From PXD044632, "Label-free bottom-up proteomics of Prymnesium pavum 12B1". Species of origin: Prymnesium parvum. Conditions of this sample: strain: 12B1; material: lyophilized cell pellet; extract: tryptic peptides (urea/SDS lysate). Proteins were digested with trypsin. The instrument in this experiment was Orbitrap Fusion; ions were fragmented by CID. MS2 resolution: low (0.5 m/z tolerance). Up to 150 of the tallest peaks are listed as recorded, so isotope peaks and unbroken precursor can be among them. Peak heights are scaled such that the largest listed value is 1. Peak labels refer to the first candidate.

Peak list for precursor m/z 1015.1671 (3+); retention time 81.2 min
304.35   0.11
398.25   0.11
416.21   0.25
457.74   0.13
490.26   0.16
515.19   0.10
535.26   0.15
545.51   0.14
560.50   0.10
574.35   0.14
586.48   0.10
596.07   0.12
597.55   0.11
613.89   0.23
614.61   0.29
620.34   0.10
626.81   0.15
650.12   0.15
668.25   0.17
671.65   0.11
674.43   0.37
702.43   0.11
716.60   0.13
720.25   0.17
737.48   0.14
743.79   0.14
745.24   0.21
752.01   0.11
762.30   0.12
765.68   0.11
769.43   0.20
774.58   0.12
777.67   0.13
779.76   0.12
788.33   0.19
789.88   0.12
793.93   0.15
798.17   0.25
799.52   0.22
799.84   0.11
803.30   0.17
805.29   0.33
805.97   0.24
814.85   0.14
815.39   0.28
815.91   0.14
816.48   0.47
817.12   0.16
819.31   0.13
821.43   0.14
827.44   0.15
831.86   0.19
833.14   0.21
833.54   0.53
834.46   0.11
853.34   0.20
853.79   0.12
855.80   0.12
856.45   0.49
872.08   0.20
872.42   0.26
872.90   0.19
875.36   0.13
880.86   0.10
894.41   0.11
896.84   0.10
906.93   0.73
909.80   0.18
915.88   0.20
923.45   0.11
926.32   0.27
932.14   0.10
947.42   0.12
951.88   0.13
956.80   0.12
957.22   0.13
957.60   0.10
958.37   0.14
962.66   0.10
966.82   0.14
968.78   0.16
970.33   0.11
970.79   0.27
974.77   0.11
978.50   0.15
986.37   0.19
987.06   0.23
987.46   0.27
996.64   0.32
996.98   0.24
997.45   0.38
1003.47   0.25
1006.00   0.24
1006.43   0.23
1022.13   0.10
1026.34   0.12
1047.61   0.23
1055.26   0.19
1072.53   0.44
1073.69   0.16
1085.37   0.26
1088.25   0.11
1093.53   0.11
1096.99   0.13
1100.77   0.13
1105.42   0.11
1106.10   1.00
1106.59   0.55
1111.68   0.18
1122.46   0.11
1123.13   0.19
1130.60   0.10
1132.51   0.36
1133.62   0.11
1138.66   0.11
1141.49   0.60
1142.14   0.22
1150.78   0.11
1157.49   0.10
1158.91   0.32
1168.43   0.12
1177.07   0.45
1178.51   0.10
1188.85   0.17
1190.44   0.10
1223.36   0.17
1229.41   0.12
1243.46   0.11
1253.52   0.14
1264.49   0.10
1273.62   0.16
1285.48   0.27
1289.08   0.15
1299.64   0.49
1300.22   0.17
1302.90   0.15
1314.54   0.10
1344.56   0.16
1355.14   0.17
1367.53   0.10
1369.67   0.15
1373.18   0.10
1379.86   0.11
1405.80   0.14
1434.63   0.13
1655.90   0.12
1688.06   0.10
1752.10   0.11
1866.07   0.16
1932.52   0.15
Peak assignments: y23++ = 1106.10; y24++ = 1141.49; b9 = 833.54; y9 = 856.45; y28++ = 1299.64; y25++ = 1177.07; b12 = 1072.53; b9-H2O = 815.39; y14 = 1285.48; y4 = 416.21; y8 = 799.52; b24++ = 1123.13; y12 = 1111.68; b12 iso1 = 1073.69; b8 = 762.30; b19++ = 923.45; y18++ = 894.41; b9 iso1 = 834.46; y4-H2O = 398.25; y7 = 702.43; b28++ = 1314.54; y29++ = 1373.18; y21++ = 1022.13
Leading candidate: ANLFGGMAAPAAPSKPNYSSPSAGPSQAAVAR (confidence 0.90)
PTMs: none
Precursor error: -6.1 ppm
Explained intensity: 23%
Bond coverage: 15 of 31
Protein match: GYF domain-containing protein (AB1Y20_018188, A0AB34JR48)
Location: 159-190
Organism: Prymnesium parvum
Neutral mass: 3042.479 Da
Residues the ladder does not order: A1-L3, G5-M7, P10-A11, P13-S14, K15-Y18, P21-A23, S26-A28, A29-R32